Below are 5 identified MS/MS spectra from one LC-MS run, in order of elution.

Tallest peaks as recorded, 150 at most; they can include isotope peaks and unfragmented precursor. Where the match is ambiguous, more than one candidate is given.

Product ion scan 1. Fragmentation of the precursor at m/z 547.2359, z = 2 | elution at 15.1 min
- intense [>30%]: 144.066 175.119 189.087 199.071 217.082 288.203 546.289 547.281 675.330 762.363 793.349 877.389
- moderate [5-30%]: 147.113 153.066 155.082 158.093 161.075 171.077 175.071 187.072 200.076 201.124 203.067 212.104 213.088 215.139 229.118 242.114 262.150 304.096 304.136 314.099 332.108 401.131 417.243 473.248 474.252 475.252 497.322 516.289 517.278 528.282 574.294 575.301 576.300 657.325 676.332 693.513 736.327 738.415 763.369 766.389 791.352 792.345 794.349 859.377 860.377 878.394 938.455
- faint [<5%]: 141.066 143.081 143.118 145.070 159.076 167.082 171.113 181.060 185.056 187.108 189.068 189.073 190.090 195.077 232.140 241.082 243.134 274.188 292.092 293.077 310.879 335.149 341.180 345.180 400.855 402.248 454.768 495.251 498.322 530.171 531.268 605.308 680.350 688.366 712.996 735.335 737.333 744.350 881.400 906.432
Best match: DTDSEEEIR
Chance of being right: 99%
Modified residues: none; Monoisotopic mass: 1092.4571 Da; Cleavages seen: 6 of 8; Observed mass: 1092.457 Da
Fragment annotation: 175.119 (y1); 288.203 (y2); 417.243 (y3); 675.330 (y5); 762.363 (y6); 877.389 (y7); 217.082 (b2); 332.108 (b3); 158.093 (y1-NH3); 528.282 (y4-H2O); 657.325 (y5-H2O); 744.350 (y6-H2O); 859.377 (y7-H2O); 199.071 (b2-H2O); 314.099 (b3-H2O); 401.131 (b4-H2O); 530.171 (b5-H2O); 189.087 (a2); 175.071 (internal-DS-CO); 185.056 (internal-DS-H2O); 203.067 (internal-DS); 215.139 (internal-EI-CO); 243.134 (internal-EI); 190.090 (a2 M+1); 200.076 (b2-H2O M+1); 676.332 (y5 M+1); 763.369 (y6 M+1); 860.377 (y7-H2O M+1); 878.394 (y7 M+1)

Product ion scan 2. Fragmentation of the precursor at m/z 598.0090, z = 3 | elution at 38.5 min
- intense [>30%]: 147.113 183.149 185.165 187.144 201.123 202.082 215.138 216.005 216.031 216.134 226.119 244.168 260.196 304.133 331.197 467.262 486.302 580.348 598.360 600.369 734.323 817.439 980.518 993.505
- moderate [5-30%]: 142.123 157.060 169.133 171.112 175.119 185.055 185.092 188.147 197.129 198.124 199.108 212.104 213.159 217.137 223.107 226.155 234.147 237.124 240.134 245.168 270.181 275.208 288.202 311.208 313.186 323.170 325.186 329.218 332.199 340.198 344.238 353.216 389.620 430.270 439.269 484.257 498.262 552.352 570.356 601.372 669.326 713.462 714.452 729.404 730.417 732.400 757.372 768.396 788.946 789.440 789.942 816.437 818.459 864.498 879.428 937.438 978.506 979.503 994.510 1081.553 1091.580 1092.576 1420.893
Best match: SKLDFLRPYSVPNKK
Chance of being right: 90%
Modified residues: none; Monoisotopic mass: 1791.0043 Da; Cleavages seen: 5 of 14; Observed mass: 1791.005 Da
Fragment annotation: 147.113 (y1); 275.208 (y2); 486.302 (y4); 732.400 (y12^2); 788.946 (y13^2); 216.134 (b2); 329.218 (b3); 198.124 (b2-H2O); 199.108 (b2-NH3); 311.208 (b3-H2O); 217.137 (b2 M+1); 789.440 (y13^2 M+1); 789.942 (y13^2 M+2)

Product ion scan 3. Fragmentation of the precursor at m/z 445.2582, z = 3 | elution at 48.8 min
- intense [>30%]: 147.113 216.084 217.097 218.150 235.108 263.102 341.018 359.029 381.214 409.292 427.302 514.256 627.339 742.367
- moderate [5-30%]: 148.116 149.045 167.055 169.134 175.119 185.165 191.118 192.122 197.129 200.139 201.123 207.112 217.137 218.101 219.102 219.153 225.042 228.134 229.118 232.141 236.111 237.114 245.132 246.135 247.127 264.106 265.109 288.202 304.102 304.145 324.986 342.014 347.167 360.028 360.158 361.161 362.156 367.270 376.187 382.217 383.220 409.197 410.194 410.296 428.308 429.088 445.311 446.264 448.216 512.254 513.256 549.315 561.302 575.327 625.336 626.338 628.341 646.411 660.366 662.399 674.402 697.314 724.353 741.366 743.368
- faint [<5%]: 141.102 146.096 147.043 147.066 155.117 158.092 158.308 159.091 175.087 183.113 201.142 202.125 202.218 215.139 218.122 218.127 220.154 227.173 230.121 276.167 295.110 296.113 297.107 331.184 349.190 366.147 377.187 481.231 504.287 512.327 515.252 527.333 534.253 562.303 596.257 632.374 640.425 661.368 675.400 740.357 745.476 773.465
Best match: TRVFAVVITDGR
Chance of being right: 90%
Modified residues: none; Monoisotopic mass: 1332.7514 Da; Cleavages seen: 8 of 11; Observed mass: 1332.753 Da
Fragment annotation: 175.119 (y1); 232.141 (y2); 347.167 (y3); 448.216 (y4); 561.302 (y5); 660.366 (y6); 504.287 (b4); 575.327 (b5); 674.402 (b6); 773.465 (b7); 158.092 (y1-NH3); 745.476 (a7); 562.303 (y5 M+1); 661.368 (y6 M+1); 675.400 (b6 M+1)

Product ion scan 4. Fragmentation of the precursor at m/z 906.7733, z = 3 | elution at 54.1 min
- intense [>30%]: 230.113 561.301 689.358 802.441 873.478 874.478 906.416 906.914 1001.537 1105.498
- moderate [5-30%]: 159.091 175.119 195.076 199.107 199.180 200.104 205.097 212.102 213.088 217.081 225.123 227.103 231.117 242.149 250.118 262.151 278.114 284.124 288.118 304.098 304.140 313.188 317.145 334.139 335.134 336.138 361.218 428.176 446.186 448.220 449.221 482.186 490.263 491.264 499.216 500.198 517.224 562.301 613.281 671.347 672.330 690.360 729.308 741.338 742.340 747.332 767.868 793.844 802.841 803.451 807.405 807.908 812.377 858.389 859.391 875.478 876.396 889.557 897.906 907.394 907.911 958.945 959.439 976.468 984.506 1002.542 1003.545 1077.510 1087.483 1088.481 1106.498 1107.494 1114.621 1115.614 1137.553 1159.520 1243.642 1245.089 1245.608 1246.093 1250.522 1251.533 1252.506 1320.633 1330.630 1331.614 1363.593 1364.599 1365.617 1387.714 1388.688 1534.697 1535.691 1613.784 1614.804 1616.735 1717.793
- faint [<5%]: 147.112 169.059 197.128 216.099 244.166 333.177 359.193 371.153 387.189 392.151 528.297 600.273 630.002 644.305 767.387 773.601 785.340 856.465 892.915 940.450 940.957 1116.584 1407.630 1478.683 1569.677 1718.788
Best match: TQSEATEKTEPEGSELQALQAEVSR
Chance of being right: 99%
Modified residues: none; Monoisotopic mass: 2717.2992 Da; Cleavages seen: 17 of 24; Observed mass: 2717.298 Da
Fragment annotation: 175.119 (y1); 262.151 (y2); 361.218 (y3); 490.263 (y4); 561.301 (y5); 689.358 (y6); 802.441 (y7); 873.478 (y8); 1001.537 (y9); 1114.621 (y10); 1387.714 (y13); 807.405 (y15^2); 1245.089 (y23^2); 230.113 (b2); 317.145 (b3); 446.186 (b4); 517.224 (b5); 976.468 (b9); 1105.498 (b10); 802.841 (b15^2); 859.391 (b16^2); 958.945 (b18^2); 671.347 (y6-H2O); 672.330 (y6-NH3); 984.506 (y9-NH3); 212.102 (b2-H2O); 213.088 (b2-NH3); 428.176 (b4-H2O); 499.216 (b5-H2O); 500.198 (b5-NH3); 729.308 (b7-H2O); 858.389 (b8-NH3); 959.439 (b9-NH3); 1087.483 (b10-H2O); 793.844 (b15-H2O^2); 1077.510 (a10); 199.107 (internal-EP-CO); 200.104 (internal-QA); 216.099 (internal-QS); 217.081 (internal-SE); 227.103 (internal-EP); 242.149 (internal-LQ); 284.124 (internal-PEG); 288.118 (internal-SEA); 313.188 (internal-LQA); 359.193 (internal-TEK); 371.153 (internal-PEGS); 387.189 (internal-GSEL); 613.281 (internal-PEGSEL); 231.117 (b2 M+1); 491.264 (y4 M+1); 562.301 (y5 M+1); 690.360 (y6 M+1); 803.451 (y7 M+1); 874.478 (y8 M+1); 875.478 (y8 M+2); 1002.542 (y9 M+1); 1003.545 (y9 M+2); 1088.481 (b10-H2O M+1); 1106.498 (b10 M+1); 1107.494 (b10 M+2)

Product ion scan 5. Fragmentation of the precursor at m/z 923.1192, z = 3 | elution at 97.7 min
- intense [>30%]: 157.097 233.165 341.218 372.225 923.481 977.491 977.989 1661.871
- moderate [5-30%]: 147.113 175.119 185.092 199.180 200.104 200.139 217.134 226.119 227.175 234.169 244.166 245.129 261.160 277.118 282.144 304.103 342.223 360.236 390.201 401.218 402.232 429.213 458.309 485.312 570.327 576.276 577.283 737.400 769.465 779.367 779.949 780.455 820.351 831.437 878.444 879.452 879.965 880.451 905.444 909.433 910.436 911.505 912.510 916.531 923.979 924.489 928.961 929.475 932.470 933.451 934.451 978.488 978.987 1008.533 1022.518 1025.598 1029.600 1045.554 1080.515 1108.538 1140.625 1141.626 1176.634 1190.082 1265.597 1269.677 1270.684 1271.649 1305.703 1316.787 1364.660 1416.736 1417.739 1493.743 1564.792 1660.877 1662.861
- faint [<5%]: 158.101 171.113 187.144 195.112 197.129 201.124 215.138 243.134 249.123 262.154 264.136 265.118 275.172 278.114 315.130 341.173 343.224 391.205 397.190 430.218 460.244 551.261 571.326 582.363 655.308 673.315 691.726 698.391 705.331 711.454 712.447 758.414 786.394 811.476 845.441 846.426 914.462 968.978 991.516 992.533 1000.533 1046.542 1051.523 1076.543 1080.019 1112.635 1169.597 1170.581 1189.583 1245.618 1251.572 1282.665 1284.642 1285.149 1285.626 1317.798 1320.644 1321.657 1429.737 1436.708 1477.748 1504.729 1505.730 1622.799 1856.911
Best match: LFEYGGFPPEANYLFLGDYVDRGK
Chance of being right: 90%
Modified residues: none; Monoisotopic mass: 2766.3330 Da; Cleavages seen: 12 of 23; Observed mass: 2766.336 Da
Fragment annotation: 147.113 (y1); 360.236 (y3); 737.400 (y6); 909.433 (y8); 1022.518 (y9); 1169.597 (y10); 1282.665 (y11); 880.451 (y15^2); 1856.911 (y16); 928.961 (y16^2); 977.491 (y17^2); 1189.583 (y21^2); 261.160 (b2); 390.201 (b3); 342.223 (y3-H2O); 968.978 (y17-NH3^2); 233.165 (a2); 234.169 (a2 M+1); 343.224 (y3-H2O M+1); 391.205 (b3 M+1); 910.436 (y8 M+1); 977.989 (y17^2 M+1); 978.488 (y17^2 M+2); 978.987 (y17^2 M+3); 1190.082 (y21^2 M+1)

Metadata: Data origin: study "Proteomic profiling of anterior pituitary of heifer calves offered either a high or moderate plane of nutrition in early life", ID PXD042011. Organism(s): Bos taurus. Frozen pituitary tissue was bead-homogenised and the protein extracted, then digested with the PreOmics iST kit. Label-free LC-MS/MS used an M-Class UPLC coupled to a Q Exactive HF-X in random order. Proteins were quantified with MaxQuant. Experimental condition: material: anterior pituitary; time: 21 weeks of age. Peptides were generated by digestion with trypsin. Fragmented using HCD.